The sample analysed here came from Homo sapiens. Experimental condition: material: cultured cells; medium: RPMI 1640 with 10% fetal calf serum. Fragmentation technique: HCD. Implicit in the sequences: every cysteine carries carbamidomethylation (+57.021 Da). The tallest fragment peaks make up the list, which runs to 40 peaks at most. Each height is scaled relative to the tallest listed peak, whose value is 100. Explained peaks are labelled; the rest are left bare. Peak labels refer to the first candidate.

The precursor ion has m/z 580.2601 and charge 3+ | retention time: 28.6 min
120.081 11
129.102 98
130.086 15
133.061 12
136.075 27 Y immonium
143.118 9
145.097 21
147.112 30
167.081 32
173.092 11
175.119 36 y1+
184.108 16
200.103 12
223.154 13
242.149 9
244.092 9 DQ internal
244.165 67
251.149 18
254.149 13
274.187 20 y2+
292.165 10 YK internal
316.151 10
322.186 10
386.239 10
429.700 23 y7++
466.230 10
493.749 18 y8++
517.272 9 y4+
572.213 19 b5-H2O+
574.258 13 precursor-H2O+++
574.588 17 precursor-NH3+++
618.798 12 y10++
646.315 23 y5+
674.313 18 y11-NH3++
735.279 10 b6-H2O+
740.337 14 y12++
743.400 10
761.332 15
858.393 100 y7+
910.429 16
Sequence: QMDQSYKPDENEVR (near certain)
Modifications: none; Formula: C71H111N21O28S; Calculated monoisotopic mass: 1737.7628 Da; Protein match: Bifunctional purine biosynthesis protein ATIC (ATIC, P31939); Position in protein: 366-379; Protein's organism: Homo sapiens; Precursor neutral mass: 1737.758 Da; Order taken from the database: Q1-M2, D3-Q4, S5-Y6, P8-D9, N11-E12